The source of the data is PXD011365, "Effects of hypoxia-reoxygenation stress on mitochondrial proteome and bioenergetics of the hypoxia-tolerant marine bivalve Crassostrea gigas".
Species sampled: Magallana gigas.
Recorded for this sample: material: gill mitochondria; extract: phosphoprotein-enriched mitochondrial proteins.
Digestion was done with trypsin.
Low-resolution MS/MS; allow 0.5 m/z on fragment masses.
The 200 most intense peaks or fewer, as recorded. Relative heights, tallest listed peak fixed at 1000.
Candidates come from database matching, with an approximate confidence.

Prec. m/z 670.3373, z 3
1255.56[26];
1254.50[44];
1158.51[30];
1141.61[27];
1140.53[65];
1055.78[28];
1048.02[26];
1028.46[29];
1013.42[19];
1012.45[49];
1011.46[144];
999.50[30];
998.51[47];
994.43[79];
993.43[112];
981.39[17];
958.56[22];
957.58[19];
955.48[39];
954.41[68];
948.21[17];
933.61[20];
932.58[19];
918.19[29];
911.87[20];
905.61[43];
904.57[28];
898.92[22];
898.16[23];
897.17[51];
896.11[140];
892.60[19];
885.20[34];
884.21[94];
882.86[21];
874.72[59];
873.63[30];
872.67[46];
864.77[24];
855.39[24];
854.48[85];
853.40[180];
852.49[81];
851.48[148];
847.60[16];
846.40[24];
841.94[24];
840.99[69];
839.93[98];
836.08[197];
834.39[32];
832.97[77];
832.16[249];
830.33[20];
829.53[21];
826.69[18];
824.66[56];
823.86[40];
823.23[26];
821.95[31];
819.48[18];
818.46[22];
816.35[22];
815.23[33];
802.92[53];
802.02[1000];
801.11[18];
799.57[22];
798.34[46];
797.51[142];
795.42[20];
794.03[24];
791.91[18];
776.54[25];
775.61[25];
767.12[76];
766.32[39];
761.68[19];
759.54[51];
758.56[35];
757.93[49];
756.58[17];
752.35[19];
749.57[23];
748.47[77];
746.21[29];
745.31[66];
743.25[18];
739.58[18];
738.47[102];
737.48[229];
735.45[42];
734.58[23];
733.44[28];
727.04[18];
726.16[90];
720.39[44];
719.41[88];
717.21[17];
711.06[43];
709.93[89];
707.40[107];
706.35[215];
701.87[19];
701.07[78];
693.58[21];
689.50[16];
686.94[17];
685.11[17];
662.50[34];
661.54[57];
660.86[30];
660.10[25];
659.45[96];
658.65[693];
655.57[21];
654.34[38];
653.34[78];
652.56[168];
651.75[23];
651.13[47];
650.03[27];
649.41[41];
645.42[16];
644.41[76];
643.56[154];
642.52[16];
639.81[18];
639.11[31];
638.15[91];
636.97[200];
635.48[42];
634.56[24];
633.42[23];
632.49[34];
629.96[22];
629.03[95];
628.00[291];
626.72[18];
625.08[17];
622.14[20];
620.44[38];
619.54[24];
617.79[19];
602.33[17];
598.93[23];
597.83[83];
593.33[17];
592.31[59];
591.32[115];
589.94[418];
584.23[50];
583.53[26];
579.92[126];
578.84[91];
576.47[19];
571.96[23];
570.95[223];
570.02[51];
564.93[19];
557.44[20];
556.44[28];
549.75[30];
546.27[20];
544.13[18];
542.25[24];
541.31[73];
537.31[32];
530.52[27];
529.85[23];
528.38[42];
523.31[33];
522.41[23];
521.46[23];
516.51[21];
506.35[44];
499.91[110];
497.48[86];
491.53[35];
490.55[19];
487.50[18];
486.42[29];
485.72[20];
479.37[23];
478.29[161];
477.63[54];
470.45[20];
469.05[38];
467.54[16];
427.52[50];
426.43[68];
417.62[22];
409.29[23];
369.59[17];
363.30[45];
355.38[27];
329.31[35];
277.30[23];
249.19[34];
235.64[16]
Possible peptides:
#1 SIKPDPVNLGTFDFDTSR: confident, 99%
Modifications: none
Theoretical neutral mass: 2007.9902 Da
Error: -0.0 ppm
Explained intensity: 19%
Backbone bonds with an ion: 6 of 17
From protein: Uncharacterized protein (CGI_10002292, K1Q0U3)
Protein positions: 39-56
Species: Magallana gigas
Measured neutral mass: 2007.990 Da
Residues the ladder does not order: S1-K3, P4-D5, P6-V7, L9-F14, T16-R18
Ions assigned: b3 at 329.31 | y3 at 363.30 | y4 at 478.29 | y4 M+1 at 479.37 | b5 at 541.31 | b5 M+1 at 542.25 | y10-H2O++ at 570.95 | y10++ at 579.92 | y11-H2O++ at 628.00 | y11++ at 636.97 | b7-H2O at 719.41 | b7 at 737.48 | b7 M+1 at 738.47 | y15-H2O++ at 832.16 | b8 at 851.48 | b8 M+1 at 852.49 | y16-H2O++ at 896.11 | y10 at 1158.51